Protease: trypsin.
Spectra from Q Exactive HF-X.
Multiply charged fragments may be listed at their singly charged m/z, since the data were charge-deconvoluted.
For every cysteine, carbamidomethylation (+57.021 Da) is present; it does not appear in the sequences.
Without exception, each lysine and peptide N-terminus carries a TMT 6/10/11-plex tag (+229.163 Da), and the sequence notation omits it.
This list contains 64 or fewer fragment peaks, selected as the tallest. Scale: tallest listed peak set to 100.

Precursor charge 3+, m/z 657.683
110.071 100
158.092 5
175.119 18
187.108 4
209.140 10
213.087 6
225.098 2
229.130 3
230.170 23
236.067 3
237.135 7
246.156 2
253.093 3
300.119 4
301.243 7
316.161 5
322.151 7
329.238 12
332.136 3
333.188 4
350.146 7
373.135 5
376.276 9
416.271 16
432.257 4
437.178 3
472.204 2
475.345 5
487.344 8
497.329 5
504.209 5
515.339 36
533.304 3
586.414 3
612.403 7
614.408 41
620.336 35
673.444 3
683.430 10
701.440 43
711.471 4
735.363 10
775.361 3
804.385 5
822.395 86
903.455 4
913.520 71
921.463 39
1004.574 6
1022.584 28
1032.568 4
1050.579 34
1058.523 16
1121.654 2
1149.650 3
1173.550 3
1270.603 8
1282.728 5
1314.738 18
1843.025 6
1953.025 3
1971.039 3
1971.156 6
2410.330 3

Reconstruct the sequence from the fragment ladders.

Converting the precursor at m/z 657.683 (3+) to neutral mass gives 1970.027 Da.

y ladder from the C-terminus, baseline water + proton = 19.018:
y1 175.119: +156.101 = R
y2 246.156: +71.037 = A
y3 333.188: +87.032 = S
y4 432.257: +99.069 = V
y5 533.304: +101.047 = T
y6 620.336: +87.032 = S
y7 735.363: +115.027 = D
y8 822.395: +87.032 = S
y9 921.463: +99.068 = V
y10 1058.523: +137.060 = H
y11 1173.550: +115.027 = D
y12 1270.603: +97.053 = P
Taking the last y ion from MH+ leaves 700.43 = a stretch that the mass alone does not identify

The b-ion series, read from the N-terminus, with a start of 1.007 (one proton):
b1 329.238: +328.231 = V with the terminal +229.16
b2 416.271: +87.033 = S
b3 515.339: +99.068 = V
b4 614.408: +99.069 = V
b5 701.440: +87.032 = S
b7 913.520: +212.080 = a gap, perhaps D + P
b8 1050.579: +137.059 = H
b9 1149.650: +99.071 = V

The match is the peptide VSVVSPDHVSDSTVSAR. Its calculated mass is 1970.027 Da.

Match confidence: high, 99%
Interpreted peaks:
- imm H, 110.071
- y1-NH3, 158.092
- y1, 175.119
- int. SV, 187.108
- int. HV-CO, 209.140
- int. PD, 213.087
- int. DH-CO, 225.098
- y2-NH3, 229.130
- whole tag, 230.170
- int. HV, 237.135
- y2, 246.156
- int. DH, 253.093
- int. SPD, 300.119
- a1, 301.243
- y3-NH3, 316.161
- b1, 329.238
- y3, 333.188
- int. PDH, 350.146
- b2, 416.271
- y4, 432.257
- int. SPDH, 437.178
- a3, 487.344
- b3-H2O, 497.329
- b3, 515.339
- y5, 533.304
- a4, 586.414
- b4, 614.408
- y6, 620.336
- a5, 673.444
- b5-H2O, 683.430
- b5, 701.440
- y7, 735.363
- y8-H2O, 804.385
- y8, 822.395
- y9-H2O, 903.455
- b7, 913.520
- y9, 921.463
- a8, 1022.584
- b8-H2O, 1032.568
- b8, 1050.579
- y10, 1058.523
- a9, 1121.654
- b9, 1149.650
- y11, 1173.550
- y12, 1270.603
- precursor, 1971.039